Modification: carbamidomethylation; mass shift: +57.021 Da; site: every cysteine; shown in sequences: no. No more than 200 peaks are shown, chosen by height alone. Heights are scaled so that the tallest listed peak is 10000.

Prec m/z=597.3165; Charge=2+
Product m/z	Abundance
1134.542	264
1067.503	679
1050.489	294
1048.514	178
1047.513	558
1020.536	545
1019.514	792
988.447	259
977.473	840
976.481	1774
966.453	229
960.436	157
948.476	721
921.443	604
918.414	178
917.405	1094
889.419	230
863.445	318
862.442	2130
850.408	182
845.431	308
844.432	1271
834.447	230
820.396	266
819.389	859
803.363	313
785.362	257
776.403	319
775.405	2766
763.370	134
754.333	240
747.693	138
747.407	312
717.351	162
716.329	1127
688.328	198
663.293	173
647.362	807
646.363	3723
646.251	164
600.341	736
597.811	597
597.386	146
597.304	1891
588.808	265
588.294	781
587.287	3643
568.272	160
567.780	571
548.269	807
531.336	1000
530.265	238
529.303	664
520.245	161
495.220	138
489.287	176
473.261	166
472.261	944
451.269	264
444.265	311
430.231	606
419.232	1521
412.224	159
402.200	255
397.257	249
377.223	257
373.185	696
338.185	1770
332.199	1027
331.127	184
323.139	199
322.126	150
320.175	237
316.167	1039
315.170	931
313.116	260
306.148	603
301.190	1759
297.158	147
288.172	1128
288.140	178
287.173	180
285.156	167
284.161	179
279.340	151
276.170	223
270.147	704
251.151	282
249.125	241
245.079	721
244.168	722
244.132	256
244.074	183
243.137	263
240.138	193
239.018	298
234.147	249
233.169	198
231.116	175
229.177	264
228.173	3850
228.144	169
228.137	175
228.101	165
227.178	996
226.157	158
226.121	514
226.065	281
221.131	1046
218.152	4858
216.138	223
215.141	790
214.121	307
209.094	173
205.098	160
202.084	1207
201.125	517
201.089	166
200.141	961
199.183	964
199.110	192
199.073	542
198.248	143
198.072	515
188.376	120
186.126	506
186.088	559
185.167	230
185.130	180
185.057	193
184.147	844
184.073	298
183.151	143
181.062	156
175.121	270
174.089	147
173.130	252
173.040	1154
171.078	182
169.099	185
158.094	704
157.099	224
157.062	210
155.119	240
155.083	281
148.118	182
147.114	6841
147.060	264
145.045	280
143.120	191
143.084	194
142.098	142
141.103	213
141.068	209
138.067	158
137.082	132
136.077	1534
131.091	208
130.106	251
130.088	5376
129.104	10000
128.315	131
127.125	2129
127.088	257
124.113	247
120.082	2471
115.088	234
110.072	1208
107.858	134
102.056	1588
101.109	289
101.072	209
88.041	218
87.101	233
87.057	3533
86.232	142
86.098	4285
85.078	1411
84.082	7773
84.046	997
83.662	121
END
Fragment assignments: 147.114 y1, 332.199 y3, 548.269 y5, 663.293 y6, 819.389 y7, 276.170 b2, 531.336 b4, 646.363 b5, 862.442 b7, 1047.513 b9, 129.104 y1-H2O, 130.088 y1-NH3, 186.126 y2-H2O, 315.170 y3-NH3, 530.265 y5-H2O, 646.251 y6-NH3, 323.139 y6-H2O++, 844.432 b7-H2O, 101.109 a1, 834.447 a7, 1019.514 a9, 588.808 parent-NH3++, 84.046 E-H2O immonium, 84.082 K-NH3 immonium, 101.072 Q immonium, 102.056 E immonium, 120.082 F immonium, 130.106 y1-H2O 13C, 131.091 y1-NH3 13C, 148.118 y1 13C, 647.362 b5 13C, 820.396 y7 13C, 845.431 b7-H2O 13C, 863.445 b7 13C, 1048.514 b9 13C
Suggested sequence: KFVRN[Deamidated]SEQGK
Match confidence: highly likely
Other candidates: KFVRN[Deamidated]ESQGK, less likely
Chemical formula: C51H84N16O17; Precursor error: -1.3 ppm; Backbone bonds with an ion: 6 of 9; Observed mass: 1192.618 Da; Residues the ladder does not order: K1-F2, S6-E7, Q8-G9

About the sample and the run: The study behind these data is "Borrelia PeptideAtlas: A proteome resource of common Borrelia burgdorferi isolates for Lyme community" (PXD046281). The sample was sourced from Borreliella burgdorferi. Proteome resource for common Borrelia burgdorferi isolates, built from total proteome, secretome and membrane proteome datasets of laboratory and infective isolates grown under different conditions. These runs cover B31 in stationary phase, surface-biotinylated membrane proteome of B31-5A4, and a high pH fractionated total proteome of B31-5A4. Sample conditions: strain: B31; time: stationary phase; method: Q Exactive.